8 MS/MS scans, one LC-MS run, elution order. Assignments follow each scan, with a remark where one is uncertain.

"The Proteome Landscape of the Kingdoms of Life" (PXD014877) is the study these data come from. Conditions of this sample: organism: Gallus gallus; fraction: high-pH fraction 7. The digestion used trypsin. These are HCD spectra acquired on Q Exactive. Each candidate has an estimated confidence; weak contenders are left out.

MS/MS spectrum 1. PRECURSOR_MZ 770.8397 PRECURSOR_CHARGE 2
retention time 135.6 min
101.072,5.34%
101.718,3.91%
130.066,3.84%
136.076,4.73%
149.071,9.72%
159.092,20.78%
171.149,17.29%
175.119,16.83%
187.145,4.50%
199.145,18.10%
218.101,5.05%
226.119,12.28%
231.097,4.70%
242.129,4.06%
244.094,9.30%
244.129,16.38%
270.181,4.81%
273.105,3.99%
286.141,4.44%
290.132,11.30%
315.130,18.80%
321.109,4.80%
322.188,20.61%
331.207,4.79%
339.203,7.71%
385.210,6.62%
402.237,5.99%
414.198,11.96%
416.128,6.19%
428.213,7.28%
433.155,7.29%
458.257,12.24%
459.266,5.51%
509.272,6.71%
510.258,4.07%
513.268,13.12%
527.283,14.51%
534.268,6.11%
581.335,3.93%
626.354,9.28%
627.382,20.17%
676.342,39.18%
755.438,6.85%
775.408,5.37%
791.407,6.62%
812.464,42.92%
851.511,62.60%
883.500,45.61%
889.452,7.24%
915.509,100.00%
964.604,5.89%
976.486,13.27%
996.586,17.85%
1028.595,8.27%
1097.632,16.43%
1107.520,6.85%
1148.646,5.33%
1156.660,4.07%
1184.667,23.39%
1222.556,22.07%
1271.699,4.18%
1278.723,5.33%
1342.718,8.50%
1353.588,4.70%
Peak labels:
| m/z | ion |
|---|---|
| 175.119 | y_1+ +R |
| 322.188 | y_2+ +F |
| 676.342 | y_5+ +PQE |
| 775.408 | y_6+ +V |
| 889.452 | y_7+ +N |
| 976.486 | y_8+ +S |
| 1107.520 | y_9+ +M |
| 1222.556 | y_10+ +D |
| 1353.588 | y_11+ +M |
| 433.155 | b_3+ +WMD |
| 290.132 | a_2+ |
| 101.072 | immonium Q |
| 159.092 | immonium W |
Peptide call: WMDMSNVPQEFR via the M+1 peak 99%
Calculated mass: 1538.6646 Da
Source protein: RB transcriptional corepressor like 1 (RBL1, A0A8V0ZZS3)
Precursor neutral mass: 1539.665 Da (M+1 peak)
Order taken from the database: P8-E10

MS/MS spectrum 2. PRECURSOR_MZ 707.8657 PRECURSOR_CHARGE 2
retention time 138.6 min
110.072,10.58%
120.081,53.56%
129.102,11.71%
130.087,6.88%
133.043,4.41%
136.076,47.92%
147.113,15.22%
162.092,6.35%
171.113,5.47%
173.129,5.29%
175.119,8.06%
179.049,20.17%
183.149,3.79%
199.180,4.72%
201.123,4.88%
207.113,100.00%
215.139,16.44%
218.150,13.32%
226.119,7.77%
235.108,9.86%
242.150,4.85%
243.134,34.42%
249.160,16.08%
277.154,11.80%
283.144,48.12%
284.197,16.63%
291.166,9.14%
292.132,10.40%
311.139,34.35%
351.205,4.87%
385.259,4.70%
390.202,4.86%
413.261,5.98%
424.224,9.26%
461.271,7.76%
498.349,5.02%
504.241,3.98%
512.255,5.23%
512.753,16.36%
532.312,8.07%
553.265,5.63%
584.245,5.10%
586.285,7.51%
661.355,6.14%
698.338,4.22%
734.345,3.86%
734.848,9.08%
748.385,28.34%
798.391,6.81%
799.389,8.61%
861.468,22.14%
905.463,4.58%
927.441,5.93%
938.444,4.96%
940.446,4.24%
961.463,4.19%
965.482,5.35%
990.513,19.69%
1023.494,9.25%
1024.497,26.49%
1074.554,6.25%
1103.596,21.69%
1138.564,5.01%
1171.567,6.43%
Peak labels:
| m/z | ion |
|---|---|
| 147.113 | y_1+ +K |
| 291.166 | y_3+ +GS |
| 461.271 | y_5+ +GI |
| 532.312 | y_6+ +A |
| 661.355 | y_7+ +E |
| 748.385 | y_8+ +S |
| 861.468 | y_9+ +I |
| 990.513 | y_10+ +E |
| 1103.596 | y_11+ +L |
| 311.139 | b_2+ +YF |
| 424.224 | b_3+ +L |
| 553.265 | b_4+ +E |
| 129.102 | y_1-H2O+ |
| 130.087 | y_1-NH3+ |
| 283.144 | a_2+ |
| 171.113 | int. GI |
| 173.129 | int. IS-CO |
| 201.123 | int. IS |
| 215.139 | int. LE-CO |
| 242.150 | int. AGI |
| 243.134 | int. LE |
| 390.202 | int. FLE |
| 120.081 | immonium F |
| 136.076 | immonium Y |
Peptide call: YFLEISEAGIGSK via the M+1 peak 99%
Calculated mass: 1412.7187 Da
Source protein: Fibronectin type-III domain-containing protein (LOC422151, A0A8V0Z3M5)
Precursor neutral mass: 1413.717 Da (M+1 peak)
Order taken from the database: Y1-F2, G9-I10, G11-S12

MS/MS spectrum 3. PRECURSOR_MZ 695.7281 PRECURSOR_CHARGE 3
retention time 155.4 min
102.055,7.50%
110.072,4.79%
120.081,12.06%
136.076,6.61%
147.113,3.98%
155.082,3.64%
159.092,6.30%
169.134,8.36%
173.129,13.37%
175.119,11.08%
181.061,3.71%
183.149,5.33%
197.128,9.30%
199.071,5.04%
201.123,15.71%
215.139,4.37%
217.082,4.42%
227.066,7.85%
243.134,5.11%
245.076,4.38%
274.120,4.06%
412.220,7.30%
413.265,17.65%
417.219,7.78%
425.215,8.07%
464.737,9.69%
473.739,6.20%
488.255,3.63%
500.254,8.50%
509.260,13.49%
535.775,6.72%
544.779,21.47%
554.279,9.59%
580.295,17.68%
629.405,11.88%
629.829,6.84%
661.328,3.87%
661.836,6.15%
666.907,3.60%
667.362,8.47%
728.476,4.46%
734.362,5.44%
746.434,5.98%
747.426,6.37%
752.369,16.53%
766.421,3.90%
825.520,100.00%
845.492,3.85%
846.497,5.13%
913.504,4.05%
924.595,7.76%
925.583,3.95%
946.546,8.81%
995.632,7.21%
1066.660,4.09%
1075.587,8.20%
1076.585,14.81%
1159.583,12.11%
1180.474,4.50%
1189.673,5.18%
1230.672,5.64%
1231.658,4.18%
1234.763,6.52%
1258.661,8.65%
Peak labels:
| m/z | ion |
|---|---|
| 175.119 | y_1+ +R |
| 629.405 | y_5+ |
| 728.476 | y_6+ +V |
| 825.520 | y_7+ +P |
| 413.265 | y_7++ |
| 924.595 | y_8+ +V |
| 995.632 | y_9+ +A |
| 1066.660 | y_10+ +A |
| 1234.763 | y_12+ +PA |
| 752.369 | b_8+ |
| 425.215 | b_9++ +P |
| 473.739 | b_10++ +P |
| 509.260 | b_11++ +A |
| 544.779 | b_12++ +A |
| 1159.583 | b_13+ +A |
| 580.295 | b_13++ |
| 1258.661 | b_14+ +V |
| 629.829 | b_14++ |
| 734.362 | b_8-H2O+ |
| 464.737 | b_10-H2O++ |
| 500.254 | b_11-H2O++ |
| 535.775 | b_12-H2O++ |
| 102.055 | a_1+ |
| 155.082 | int. PG |
| 169.134 | int. VP-CO |
| 197.128 | int. VP |
| 215.139 | int. IE-CO |
| 243.134 | int. IE |
Peptide call: EAGRPSPGPPAAAVPVIELVR via the M+2 peak 99%
Calculated mass: 2082.1586 Da
Precursor neutral mass: 2084.162 Da (M+2 peak)
Order taken from the database: E1-G8, I17-V20

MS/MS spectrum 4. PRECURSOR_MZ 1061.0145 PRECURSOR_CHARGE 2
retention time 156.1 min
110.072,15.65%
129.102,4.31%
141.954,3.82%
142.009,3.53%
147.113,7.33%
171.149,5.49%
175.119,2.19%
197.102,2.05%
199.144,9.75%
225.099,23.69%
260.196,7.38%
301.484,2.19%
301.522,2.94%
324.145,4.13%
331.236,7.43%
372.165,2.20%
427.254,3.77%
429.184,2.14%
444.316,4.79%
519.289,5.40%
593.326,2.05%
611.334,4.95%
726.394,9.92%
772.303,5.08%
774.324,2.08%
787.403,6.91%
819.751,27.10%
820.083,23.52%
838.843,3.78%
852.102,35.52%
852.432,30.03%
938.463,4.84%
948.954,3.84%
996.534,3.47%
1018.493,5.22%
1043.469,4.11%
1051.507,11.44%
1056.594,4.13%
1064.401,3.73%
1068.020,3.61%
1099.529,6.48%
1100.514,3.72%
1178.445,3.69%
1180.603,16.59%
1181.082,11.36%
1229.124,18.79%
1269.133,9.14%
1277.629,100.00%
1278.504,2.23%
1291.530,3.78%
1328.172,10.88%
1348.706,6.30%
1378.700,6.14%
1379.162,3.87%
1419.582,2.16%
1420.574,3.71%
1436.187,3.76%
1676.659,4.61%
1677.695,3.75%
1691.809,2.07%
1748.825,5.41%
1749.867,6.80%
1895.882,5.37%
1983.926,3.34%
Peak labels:
| m/z | ion |
|---|---|
| 147.113 | y_1+ +K |
| 260.196 | y_2+ +L |
| 331.236 | y_3+ +A |
| 444.316 | y_4+ +L |
| 1056.594 | y_9+ |
| 593.326 | y_10++ +E |
| 1348.706 | y_11+ +Y |
| 1691.809 | y_14+ +PMD |
| 1748.825 | y_15+ +G |
| 1895.882 | y_16+ +F |
| 225.099 | b_2+ +HS |
| 372.165 | b_3+ +F |
| 429.184 | b_4+ +G |
| 772.303 | b_7+ +PMD |
| 1064.401 | b_9+ +YE |
| 1178.445 | b_10+ +N |
| 1291.530 | b_11+ +L |
| 1419.582 | b_12+ +Q |
| 774.324 | b_13++ +Q |
| 1676.659 | b_14+ +E |
| 838.843 | b_14++ |
| 129.102 | y_1-H2O+ |
| 197.102 | a_2+ |
| 1051.507 | precursor-H2O++ |
| 427.254 | int. ELAL |
| 110.072 | immonium H |
| 1420.574 | b_12+ M+1 |
Peptide call: HSFGPMDYENLQQELALK via the M+1 peak 99%
Calculated mass: 2119.0044 Da
Source protein: glutaminase (GLS2, A0A8V0YFM3)
Precursor neutral mass: 2120.014 Da (M+1 peak)
Order taken from the database: H1-S2, P5-D7

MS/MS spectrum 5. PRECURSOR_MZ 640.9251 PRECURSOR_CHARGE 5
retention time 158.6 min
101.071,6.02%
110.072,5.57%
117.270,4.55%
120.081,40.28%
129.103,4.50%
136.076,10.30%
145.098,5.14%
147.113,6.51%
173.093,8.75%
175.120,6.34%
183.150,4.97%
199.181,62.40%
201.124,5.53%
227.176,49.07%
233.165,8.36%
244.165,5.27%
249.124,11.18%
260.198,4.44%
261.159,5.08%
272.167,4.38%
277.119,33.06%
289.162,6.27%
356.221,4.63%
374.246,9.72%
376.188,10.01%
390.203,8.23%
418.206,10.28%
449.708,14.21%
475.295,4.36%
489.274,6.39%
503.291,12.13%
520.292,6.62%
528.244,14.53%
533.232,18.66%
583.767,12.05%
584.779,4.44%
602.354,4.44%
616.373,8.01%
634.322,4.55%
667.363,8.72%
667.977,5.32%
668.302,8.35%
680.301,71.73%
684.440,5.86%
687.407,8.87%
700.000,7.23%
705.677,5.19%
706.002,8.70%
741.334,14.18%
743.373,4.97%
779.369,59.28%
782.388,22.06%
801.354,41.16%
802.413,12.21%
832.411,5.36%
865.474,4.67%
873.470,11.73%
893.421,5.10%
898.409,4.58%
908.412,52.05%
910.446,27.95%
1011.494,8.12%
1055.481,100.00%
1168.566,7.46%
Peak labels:
| m/z | ion |
|---|---|
| 147.113 | y_1+ +K |
| 260.198 | y_2+ +L |
| 244.165 | y_4++ +NL |
| 616.373 | y_5+ +E |
| 687.407 | y_6+ +A |
| 873.470 | y_8+ +AD |
| 173.093 | b_2+ +TA |
| 583.767 | b_10++ |
| 741.334 | b_13++ +ISD |
| 667.977 | b_18+++ |
| 705.677 | b_19+++ +L |
| 743.373 | b_20+++ +I |
| 129.103 | y_1-H2O+ |
| 145.098 | a_2+ |
| 101.071 | immonium Q |
| 110.072 | immonium H |
| 136.076 | immonium Y |
Peptide call: TAVIDHHNYDISDPGQHTLIVADAENLLK via the M+1 peak 80% / TAVIDHHNYDISDPGQ[Deamidated]HTLIVADAENLLK 5%
The 1 Da shift has two readings: isotope or deamidation.
Source protein: Dolichyl-diphosphooligosaccharide--protein glycosyltransferase 48 kDa subunit (DDOST, P48440)
Precursor neutral mass: 3199.589 Da (M+1 peak)

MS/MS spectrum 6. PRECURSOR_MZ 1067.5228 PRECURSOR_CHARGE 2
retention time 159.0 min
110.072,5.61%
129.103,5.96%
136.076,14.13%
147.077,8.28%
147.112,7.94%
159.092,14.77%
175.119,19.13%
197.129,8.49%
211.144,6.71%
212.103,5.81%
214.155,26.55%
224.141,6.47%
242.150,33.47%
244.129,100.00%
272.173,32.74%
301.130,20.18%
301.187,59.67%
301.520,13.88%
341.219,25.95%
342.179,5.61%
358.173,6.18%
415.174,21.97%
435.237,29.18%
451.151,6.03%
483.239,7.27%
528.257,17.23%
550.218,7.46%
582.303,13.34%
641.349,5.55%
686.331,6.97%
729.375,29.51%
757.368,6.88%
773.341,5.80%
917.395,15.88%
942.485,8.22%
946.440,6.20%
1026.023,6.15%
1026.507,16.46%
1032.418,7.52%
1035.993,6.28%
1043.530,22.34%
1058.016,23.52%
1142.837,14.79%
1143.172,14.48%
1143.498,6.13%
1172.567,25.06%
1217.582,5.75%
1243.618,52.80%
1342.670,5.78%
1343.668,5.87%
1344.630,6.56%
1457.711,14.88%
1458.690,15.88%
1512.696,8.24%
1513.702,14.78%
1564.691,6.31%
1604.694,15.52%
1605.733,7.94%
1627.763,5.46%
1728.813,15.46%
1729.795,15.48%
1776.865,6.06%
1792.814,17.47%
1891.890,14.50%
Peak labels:
| m/z | ion |
|---|---|
| 175.119 | y_1+ +R |
| 272.173 | y_2+ +P |
| 435.237 | y_3+ +Y |
| 582.303 | y_4+ +F |
| 729.375 | y_5+ +F |
| 942.485 | y_7+ +NV |
| 1043.530 | y_8+ +T |
| 1172.567 | y_9+ +E |
| 1243.618 | y_10+ +A |
| 1342.670 | y_11+ +V |
| 1457.711 | y_12+ +D |
| 1792.814 | y_15+ +TSM[Oxidation] |
| 1891.890 | y_16+ +V |
| 946.440 | y_16++ |
| 242.150 | b_2+ +QL |
| 341.219 | b_3+ +V |
| 1026.507 | y_8-NH3+ |
| 224.141 | b_2-H2O+ |
| 773.341 | b_7-H2O+ |
| 214.155 | a_2+ |
| 1058.016 | precursor-H2O++ |
| 451.151 | int. TSM[Oxidation]D |
| 136.076 | immonium Y |
| 1343.668 | y_11+ M+1 |
Peptide call: QLVTSM[Oxidation]DVAETNVFFYPR via the M+1 peak 99%
Calculated mass: 2132.0248 Da
Precursor neutral mass: 2133.031 Da (M+1 peak)
Order taken from the database: Q1-L2, T4-M6, N12-V13

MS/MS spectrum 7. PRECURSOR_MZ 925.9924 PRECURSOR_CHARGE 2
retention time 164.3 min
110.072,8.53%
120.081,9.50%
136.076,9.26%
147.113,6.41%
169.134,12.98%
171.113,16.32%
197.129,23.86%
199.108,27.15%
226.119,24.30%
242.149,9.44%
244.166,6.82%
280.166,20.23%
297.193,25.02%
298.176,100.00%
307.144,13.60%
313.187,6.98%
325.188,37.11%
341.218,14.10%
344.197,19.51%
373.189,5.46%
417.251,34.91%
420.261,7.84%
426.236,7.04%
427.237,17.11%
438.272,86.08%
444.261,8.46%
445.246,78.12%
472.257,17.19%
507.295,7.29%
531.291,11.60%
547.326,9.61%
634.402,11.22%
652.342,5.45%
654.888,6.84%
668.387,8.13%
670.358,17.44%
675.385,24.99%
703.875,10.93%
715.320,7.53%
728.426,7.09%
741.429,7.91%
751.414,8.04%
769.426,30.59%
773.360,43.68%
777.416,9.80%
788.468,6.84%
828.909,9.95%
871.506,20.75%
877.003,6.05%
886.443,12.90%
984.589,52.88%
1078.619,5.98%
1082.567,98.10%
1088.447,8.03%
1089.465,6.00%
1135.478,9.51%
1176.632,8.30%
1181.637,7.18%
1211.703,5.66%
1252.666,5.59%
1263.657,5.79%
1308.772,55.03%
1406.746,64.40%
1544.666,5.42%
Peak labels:
| m/z | ion |
|---|---|
| 147.113 | y_1+ +K |
| 244.166 | y_2+ +P |
| 341.218 | y_3+ +P |
| 438.272 | y_4+ +P |
| 773.360 | y_7+ +PAS[Phospho] |
| 886.443 | y_8+ +L |
| 1082.567 | y_10+ +PV |
| 1181.637 | y_11+ +V |
| 1252.666 | y_12+ +A |
| 1406.746 | y_14+ +PG |
| 703.875 | y_14++ |
| 777.416 | y_15++ +F |
| 199.108 | b_2+ +TP |
| 298.176 | b_3+ +V |
| 445.246 | b_4+ +F |
| 670.358 | b_7+ +PGA |
| 769.426 | b_8+ +V |
| 420.261 | y_4-H2O+ |
| 507.295 | y_5-H3PO4+ |
| 675.385 | y_7-H3PO4+ |
| 788.468 | y_8-H3PO4+ |
| 984.589 | y_10-H3PO4+ |
| 1308.772 | y_14-H3PO4+ |
| 654.888 | y_14-H3PO4++ |
| 728.426 | y_15-H3PO4++ |
| 280.166 | b_3-H2O+ |
| 427.237 | b_4-H2O+ |
| 652.342 | b_7-H2O+ |
| 751.414 | b_8-H2O+ |
| 171.113 | a_2+ |
| 417.251 | a_4+ |
| 741.429 | a_8+ |
| 877.003 | precursor-H3PO4++ |
| 169.134 | int. PV-CO |
| 197.129 | int. PV |
| 226.119 | int. PGA |
| 325.188 | int. PGAV |
| 344.197 | int. PVF |
| 373.189 | int. FPGA |
| 120.081 | immonium F |
Peptide call: TPVFPGAVPVLPAS[Phospho]PPPK 99%
Calculated mass: 1849.9743 Da
Source protein: Epidermal growth factor receptor substrate 15-like 1 (EPS15L1, A0A8V1AID8)
Precursor neutral mass: 1849.970 Da
Order taken from the database: T1-P2, P5-G6, P9-V10, P12-S14

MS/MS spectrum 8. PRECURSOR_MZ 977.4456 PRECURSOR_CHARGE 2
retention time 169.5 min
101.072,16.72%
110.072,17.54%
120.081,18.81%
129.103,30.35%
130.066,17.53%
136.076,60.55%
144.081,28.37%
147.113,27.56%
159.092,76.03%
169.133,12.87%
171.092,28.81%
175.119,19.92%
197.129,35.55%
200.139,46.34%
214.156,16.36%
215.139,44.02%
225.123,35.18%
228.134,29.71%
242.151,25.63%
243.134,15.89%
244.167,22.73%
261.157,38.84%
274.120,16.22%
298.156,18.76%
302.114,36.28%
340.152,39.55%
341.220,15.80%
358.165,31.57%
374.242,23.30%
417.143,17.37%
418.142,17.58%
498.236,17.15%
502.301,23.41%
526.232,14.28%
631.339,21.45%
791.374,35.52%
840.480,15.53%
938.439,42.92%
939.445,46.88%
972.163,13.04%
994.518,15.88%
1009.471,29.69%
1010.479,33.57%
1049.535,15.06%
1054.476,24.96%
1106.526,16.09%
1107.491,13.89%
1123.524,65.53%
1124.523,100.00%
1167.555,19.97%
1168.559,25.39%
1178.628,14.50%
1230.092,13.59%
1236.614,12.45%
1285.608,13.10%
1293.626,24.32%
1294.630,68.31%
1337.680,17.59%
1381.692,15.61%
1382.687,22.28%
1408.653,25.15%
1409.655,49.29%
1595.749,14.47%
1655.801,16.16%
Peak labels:
| m/z | ion |
|---|---|
| 147.113 | y_1+ +K |
| 261.157 | y_2+ +N |
| 374.242 | y_3+ +L |
| 502.301 | y_4+ +Q |
| 631.339 | y_5+ +E |
| 791.374 | y_6+ +C[Carbamidomethyl] |
| 938.439 | y_7+ +F |
| 1009.471 | y_8+ +A |
| 1123.524 | y_9+ +N |
| 1236.614 | y_10+ +I |
| 1293.626 | y_11+ +G |
| 1408.653 | y_12+ +D |
| 243.134 | b_2+ +EL |
| 358.165 | b_3+ +D |
| 129.103 | y_1-H2O+ |
| 225.123 | b_2-H2O+ |
| 340.152 | b_3-H2O+ |
| 526.232 | b_4-H2O+ |
| 215.139 | a_2+ |
| 417.143 | int. DWD |
| 418.142 | int. C[Carbamidomethyl]EQ |
| 101.072 | immonium Q |
| 120.081 | immonium F |
| 159.092 | immonium W |
| 939.445 | y_7+ M+1 |
| 1010.479 | y_8+ M+1 |
| 1124.523 | y_9+ M+1 |
| 1294.630 | y_11+ M+1 |
| 1409.655 | y_12+ M+1 |
Peptide call: ELDWDGINAFC[Carbamidomethyl]EQLNK via the M+2 peak 98%
Calculated mass: 1950.8782 Da
Source protein: Golgi associated, gamma adaptin ear containing, ARF binding protein 1 (GGA1, A0A8V0YM89)
Precursor neutral mass: 1952.877 Da (M+2 peak)
Order taken from the database: E1-L2